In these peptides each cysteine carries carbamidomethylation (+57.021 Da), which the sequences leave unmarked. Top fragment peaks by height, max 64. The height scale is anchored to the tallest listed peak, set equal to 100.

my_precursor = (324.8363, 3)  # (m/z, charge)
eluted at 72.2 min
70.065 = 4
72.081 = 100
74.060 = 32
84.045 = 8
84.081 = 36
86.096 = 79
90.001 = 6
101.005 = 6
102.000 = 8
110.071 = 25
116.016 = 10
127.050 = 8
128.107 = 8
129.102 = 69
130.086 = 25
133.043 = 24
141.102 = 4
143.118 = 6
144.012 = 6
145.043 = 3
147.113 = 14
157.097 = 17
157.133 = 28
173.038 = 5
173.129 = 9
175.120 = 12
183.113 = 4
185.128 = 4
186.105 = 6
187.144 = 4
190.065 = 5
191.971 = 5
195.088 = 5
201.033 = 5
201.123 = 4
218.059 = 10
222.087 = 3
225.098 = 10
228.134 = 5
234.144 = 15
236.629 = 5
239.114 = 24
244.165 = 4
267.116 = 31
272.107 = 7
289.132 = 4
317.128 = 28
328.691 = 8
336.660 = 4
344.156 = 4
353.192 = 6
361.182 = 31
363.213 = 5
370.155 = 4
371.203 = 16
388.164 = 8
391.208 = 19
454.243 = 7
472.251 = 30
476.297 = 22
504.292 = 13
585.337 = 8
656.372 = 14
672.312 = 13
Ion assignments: 147.113 y1 +K; 74.060 y1(2+); 234.144 y2 +S; 371.203 y3 +H; 186.105 y3(2+); 472.251 y4 +T; 236.629 y4(2+); 585.337 y5 +I; 656.372 y6 +A; 328.691 y6(2+); 218.059 b2 +CG; 317.128 b3 +V; 388.164 b4 +A; 129.102 y1-H2O; 130.086 y1-NH3; 353.192 y3-H2O; 454.243 y4-H2O; 370.155 b4-H2O; 133.043 a1; 190.065 a2; 289.132 a3; 157.097 int. GV; 157.133 int. AI-CO; 185.128 int. AI; 225.098 int. HS; 228.134 int. GVA; 239.114 int. TH; 72.081 V immonium; 84.081 K-NH3 immonium; 86.096 L/I immonium; 110.071 H immonium
Possible identities: {"CGVAITHSK": "99%"}
Mods: only the fixed ones | Chemical formula: C40H69N13O13S | Precursor error: +1.3 ppm | Intensity explained: 70% | Backbone bonds with an ion: 7 of 8 | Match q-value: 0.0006 | Source protein: Bifunctional DNA-directed RNA polymerase subunit beta-beta' (rpoBC, O25806) | Location: 1468-1476 | Taxon: Helicobacter pylori | Neutral mass: 971.487 Da

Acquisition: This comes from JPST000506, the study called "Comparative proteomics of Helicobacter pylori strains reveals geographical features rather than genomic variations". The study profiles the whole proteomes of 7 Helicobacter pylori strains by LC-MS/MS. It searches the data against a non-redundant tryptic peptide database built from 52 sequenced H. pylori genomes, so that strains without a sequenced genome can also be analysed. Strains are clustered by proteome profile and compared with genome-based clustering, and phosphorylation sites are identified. Experimental condition: organism: Helicobacter pylori. Digestion enzyme: trypsin.